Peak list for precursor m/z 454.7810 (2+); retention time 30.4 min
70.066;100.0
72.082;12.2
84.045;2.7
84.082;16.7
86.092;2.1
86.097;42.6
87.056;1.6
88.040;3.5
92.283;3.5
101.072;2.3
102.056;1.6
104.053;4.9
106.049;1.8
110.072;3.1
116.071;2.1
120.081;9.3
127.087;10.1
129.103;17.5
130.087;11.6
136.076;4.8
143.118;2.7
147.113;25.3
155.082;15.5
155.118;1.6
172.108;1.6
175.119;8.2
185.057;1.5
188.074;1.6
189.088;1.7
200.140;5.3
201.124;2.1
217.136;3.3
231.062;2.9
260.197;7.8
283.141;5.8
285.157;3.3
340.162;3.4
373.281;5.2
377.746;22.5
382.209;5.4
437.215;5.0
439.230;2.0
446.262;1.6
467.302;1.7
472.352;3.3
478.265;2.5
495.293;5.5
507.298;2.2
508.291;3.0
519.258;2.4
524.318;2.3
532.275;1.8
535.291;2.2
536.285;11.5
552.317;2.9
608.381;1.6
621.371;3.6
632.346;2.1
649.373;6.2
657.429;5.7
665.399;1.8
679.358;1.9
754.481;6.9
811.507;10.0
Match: PGPGQVLIK
Confidence: firm, 99%
Mods: none | Molecular formula: C42H73N11O11 | Calculated mass: 907.5491 Da | Matched intensity: 80% | Bond coverage: 7 of 8 | Source protein: Enoyl reductase (ER) domain-containing protein (FUG_LOCUS133065, A0A4U9EN46)
Marked peaks:
70.066;100.0 imm. P
72.082;12.2 imm. V
84.045;2.7 imm. Q-NH3
84.082;16.7 imm. K-NH3
86.092;2.1 n/a
86.097;42.6 imm. L/I
87.056;1.6 n/a
88.040;3.5 n/a
92.283;3.5 n/a
101.072;2.3 imm. Q
102.056;1.6 n/a
104.053;4.9 n/a
106.049;1.8 n/a
110.072;3.1 n/a
116.071;2.1 n/a
120.081;9.3 n/a
127.087;10.1 a2+
129.103;17.5 y1-H2O+
130.087;11.6 y1-NH3+
136.076;4.8 n/a
143.118;2.7 n/a
147.113;25.3 y1+
155.082;15.5 b2+
155.118;1.6 n/a
172.108;1.6 n/a
175.119;8.2 n/a
185.057;1.5 n/a
188.074;1.6 n/a
189.088;1.7 n/a
200.140;5.3 n/a
201.124;2.1 n/a
217.136;3.3 n/a
231.062;2.9 n/a
260.197;7.8 y2+
283.141;5.8 internal PGQ
285.157;3.3 internal GQV
340.162;3.4 internal GPGQ
373.281;5.2 y3+
377.746;22.5 y7++
382.209;5.4 internal PGQV
437.215;5.0 b5+
439.230;2.0 n/a
446.262;1.6 n/a
467.302;1.7 n/a
472.352;3.3 y4+
478.265;2.5 n/a
495.293;5.5 internal PGQVL
507.298;2.2 n/a
508.291;3.0 a6+
519.258;2.4 b6-NH3+
524.318;2.3 n/a
532.275;1.8 n/a
535.291;2.2 n/a
536.285;11.5 b6+
552.317;2.9 n/a
608.381;1.6 internal PGQVLI
621.371;3.6 a7+
632.346;2.1 b7-NH3+
649.373;6.2 b7+
657.429;5.7 y6+
665.399;1.8 n/a
679.358;1.9 n/a
754.481;6.9 y7+
811.507;10.0 y8+

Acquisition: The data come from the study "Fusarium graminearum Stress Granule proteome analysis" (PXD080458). The sample was sourced from Fusarium graminearum. Experimental condition: extract: stress granule-enriched fraction. Digest: trypsin. Acquisition was done on Q Exactive.